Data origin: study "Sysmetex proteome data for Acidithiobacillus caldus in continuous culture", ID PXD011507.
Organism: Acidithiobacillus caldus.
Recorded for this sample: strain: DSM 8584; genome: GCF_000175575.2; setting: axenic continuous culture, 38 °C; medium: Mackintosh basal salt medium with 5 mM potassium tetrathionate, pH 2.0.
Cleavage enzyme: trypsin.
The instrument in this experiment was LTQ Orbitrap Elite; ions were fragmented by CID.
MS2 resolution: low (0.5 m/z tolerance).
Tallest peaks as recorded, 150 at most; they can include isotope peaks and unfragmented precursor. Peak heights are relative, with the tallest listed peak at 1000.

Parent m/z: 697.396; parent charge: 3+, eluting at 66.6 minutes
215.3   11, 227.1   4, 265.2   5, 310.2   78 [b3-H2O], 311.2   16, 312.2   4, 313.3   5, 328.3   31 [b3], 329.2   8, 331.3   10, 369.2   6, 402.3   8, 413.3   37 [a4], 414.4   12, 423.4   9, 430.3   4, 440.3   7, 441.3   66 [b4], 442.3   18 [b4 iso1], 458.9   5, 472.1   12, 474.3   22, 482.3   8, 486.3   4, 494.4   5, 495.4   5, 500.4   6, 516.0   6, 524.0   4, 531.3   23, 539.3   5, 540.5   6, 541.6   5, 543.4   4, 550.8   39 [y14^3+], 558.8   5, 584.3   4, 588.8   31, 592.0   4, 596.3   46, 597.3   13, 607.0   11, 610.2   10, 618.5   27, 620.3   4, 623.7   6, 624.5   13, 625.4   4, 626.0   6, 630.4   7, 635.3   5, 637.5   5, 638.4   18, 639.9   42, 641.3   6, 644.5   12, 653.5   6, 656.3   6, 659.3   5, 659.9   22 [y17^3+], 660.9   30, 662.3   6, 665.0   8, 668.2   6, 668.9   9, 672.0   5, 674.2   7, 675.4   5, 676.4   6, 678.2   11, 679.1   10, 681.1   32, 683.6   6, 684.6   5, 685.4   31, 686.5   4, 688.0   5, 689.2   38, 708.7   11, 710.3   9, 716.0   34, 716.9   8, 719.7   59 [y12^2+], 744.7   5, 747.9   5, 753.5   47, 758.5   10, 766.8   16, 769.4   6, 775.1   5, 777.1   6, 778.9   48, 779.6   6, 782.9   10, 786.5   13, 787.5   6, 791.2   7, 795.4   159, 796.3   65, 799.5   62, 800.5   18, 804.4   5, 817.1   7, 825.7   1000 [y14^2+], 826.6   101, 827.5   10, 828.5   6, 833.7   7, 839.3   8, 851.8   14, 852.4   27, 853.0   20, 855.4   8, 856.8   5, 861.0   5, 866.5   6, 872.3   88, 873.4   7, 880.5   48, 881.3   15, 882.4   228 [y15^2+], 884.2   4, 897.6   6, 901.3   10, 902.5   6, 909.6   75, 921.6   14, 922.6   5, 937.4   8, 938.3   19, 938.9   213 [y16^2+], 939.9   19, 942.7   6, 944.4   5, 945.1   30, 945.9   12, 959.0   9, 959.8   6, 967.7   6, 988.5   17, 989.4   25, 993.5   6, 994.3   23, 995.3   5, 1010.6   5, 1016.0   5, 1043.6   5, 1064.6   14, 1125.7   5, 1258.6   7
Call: ITIIPDPALLTPHYEIQR, highly likely, 90%
Formula: C97H156N24O27
Calculated mass: 2089.1572 Da
From protein: Ribonuclease E (rne, A0A1E7YPE7)
Position in protein: 468-485